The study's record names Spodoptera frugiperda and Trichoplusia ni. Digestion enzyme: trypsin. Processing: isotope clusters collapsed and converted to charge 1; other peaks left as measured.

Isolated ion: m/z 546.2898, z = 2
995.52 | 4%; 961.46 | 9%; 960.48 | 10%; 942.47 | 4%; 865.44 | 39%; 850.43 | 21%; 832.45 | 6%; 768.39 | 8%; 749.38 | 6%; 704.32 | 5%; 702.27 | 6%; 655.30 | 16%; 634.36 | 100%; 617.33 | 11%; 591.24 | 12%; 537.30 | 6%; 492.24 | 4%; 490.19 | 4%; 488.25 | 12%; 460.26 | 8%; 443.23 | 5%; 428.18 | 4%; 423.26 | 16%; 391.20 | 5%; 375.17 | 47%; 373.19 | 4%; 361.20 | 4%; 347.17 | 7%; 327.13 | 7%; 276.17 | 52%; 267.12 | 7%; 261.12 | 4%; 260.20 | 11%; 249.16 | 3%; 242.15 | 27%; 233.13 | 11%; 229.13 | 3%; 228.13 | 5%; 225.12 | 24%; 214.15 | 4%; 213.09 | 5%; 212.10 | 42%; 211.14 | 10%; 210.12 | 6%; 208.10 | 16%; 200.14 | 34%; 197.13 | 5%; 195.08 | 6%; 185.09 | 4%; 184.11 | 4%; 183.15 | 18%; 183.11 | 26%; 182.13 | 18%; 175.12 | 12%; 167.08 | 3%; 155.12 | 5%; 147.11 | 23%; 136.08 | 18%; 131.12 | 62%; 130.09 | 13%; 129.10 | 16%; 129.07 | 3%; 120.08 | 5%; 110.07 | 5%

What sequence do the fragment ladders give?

The precursor ion at m/z 546.2898 carries charge 2+, so its neutral mass is 1090.565 Da.

y series, read from the C-terminus, beginning at water plus a proton (19.018):
y1 147.11: +128.09 = K
y2 260.20: +113.09 = L/I
y3 423.26: +163.06 = Y
y4 537.30: +114.04 = N
y5 634.36: +97.06 = P
y6 749.38: +115.02 = D
y7 850.43: +101.05 = T
Final y -> MH+: 241.14 = perhaps L/I + Q (order unknown)

Partial sequence: {241.14}TDPNYLK. Leu and Ile weigh the same, so both are written L.

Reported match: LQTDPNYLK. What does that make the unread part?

The gap of 241.14 is LQ, calculated 241.143.
Whole peptide: calculated 1090.566 Da, measured 1090.565.

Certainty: very strong
Fragment assignments:
y_1 +K 147.11
y_2 +L 260.20
y_3 +Y 423.26
y_4 +N 537.30
y_5 +P 634.36
y_6 +D 749.38
y_7 +T 850.43
b_2 +LQ 242.15
y_1-H2O 129.10
y_1-NH3 130.09
y_5-NH3 617.33
y_8-H2O 960.48
y_8-NH3 961.46
b_2-NH3 225.12
a_2 214.15
int. DPN 327.13
int. PNY 375.17
int. NYL 391.20
int. TDPN 428.18
int. PNYL 488.25
int. DPNY 490.19
imm(Y) 136.08